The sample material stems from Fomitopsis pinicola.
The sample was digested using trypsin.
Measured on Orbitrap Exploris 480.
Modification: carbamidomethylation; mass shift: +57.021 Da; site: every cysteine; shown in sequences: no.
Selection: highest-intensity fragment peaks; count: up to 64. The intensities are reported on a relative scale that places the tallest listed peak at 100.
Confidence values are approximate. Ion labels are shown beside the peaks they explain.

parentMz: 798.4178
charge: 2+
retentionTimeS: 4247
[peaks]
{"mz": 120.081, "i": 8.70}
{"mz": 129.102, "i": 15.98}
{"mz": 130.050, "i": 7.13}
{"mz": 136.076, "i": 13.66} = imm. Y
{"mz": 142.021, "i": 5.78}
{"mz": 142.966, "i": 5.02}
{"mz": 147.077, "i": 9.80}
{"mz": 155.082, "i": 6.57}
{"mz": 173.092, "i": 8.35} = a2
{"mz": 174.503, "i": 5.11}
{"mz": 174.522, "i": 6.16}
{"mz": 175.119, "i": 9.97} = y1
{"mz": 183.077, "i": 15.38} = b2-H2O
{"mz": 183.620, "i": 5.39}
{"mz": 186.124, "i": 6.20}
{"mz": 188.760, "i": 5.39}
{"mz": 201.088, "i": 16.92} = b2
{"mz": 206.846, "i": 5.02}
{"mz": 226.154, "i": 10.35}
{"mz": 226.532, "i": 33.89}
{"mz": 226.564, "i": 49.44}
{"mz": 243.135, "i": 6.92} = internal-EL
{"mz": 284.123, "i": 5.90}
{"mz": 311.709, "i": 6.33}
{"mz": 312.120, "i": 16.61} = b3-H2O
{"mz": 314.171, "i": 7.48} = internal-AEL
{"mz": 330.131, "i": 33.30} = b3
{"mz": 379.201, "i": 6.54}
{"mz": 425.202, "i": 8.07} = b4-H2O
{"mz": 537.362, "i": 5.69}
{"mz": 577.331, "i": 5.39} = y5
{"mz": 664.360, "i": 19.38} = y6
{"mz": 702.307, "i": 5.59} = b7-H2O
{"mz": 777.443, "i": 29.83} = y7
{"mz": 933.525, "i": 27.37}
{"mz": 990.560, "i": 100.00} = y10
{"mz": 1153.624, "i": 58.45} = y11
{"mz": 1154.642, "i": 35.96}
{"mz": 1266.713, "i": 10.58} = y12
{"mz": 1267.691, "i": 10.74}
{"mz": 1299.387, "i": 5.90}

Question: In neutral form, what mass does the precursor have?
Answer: The calculation (m/z − 1.00728) × 2 returns 1594.821 Da.

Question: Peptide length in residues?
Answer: It has 15 residues.

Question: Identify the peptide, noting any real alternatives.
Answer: EAELYGGVLSTSLTR 0.99

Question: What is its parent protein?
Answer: Cytochrome b-c1 complex subunit 2, mitochondrial (DAEQUDRAFT_727672, A0A165PS27, Daedalea quercina), residues 81 to 95; the same sequence is also encoded elsewhere (other genes: 1).

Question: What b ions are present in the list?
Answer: b2 and b3.